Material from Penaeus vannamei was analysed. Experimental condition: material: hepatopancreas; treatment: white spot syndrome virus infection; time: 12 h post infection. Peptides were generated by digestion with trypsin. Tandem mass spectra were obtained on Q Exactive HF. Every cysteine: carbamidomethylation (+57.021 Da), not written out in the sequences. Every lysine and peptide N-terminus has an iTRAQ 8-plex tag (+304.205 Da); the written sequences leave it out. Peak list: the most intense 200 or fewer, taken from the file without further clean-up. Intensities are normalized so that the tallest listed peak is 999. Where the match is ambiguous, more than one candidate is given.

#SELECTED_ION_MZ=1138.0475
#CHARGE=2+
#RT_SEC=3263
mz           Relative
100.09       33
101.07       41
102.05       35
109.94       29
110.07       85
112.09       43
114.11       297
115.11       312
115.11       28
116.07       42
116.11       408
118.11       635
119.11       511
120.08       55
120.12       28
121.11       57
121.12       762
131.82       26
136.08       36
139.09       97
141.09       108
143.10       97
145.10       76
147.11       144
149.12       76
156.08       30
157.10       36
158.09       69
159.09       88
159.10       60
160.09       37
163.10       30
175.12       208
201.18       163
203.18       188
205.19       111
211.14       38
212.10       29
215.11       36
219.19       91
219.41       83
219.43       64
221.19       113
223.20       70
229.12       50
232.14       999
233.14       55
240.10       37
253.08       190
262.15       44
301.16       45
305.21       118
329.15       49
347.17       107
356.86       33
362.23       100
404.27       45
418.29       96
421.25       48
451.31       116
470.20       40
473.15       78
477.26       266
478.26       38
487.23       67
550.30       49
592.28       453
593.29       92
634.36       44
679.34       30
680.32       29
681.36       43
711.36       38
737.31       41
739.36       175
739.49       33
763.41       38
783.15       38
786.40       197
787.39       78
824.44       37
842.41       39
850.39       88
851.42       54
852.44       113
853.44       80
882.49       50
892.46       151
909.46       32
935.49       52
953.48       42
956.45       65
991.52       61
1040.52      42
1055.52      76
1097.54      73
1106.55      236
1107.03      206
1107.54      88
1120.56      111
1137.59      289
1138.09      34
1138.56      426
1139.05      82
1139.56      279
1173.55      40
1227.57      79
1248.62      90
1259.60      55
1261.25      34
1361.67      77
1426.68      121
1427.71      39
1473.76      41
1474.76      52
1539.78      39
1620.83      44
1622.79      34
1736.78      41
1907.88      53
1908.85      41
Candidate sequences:
  GDDFLTSGTLDLWGM[Oxidation]NGR, very strong
Modified residues: oxidation on M15 | Molecular formula: C91[13C]7H151N26[15N]O33S | Calculated monoisotopic mass: 2274.0894 Da | Bond coverage: 12 of 17 | Residues whose order the peaks leave open: T9-D11, W13-N16
Assigned peaks: 232.14 (y2); 121.12 (tag reporter); 118.11 (tag reporter); 119.11 (tag reporter); 592.28 (b3); 116.11 (tag reporter); 115.11 (tag reporter); 114.11 (tag reporter); 477.26 (b2); 175.12 (y1); 739.36 (b4); 1426.68 (b11); 852.44 (b5); 362.23 (b1); 593.29 (b3 isotope); 159.09 (immonium W); 853.44 (b5 isotope); 1097.54 (b8); 158.09 (y1-17); 121.11 (tag reporter); 233.14 (y2 isotope); 935.49 (b6-18); 329.15 (y3-17); 112.09 (immonium R-17); 1040.52 (b7); 953.48 (b6); 1539.78 (b12); 842.41 (y15(2+)); 478.26 (b2 isotope); 711.36 (a4); 824.44 (a5); 215.11 (y2-17); 115.11 (tag reporter); 120.12 (tag reporter)